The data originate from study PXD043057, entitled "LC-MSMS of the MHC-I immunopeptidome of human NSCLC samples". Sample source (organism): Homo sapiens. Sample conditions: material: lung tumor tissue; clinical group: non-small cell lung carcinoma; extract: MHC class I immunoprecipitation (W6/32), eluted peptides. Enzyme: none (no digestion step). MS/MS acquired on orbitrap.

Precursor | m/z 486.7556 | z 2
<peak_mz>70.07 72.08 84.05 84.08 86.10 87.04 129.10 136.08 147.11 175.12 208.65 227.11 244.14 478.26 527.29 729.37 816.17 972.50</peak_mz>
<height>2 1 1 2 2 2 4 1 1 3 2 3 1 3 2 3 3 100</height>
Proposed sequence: SRMAPPASR, 0.90
Mass error: -0.4 ppm
Share of listed intensity explained: 83%
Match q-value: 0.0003
Stretches of unproven order: S1-R2, M3-A4, P5-S8
What each peak is: 70.07 [imm. P], 175.12 [y1], 227.11 [b2-NH3], 244.14 [b2], 527.29 [y5], 729.37 [y7], 972.50 [precursor]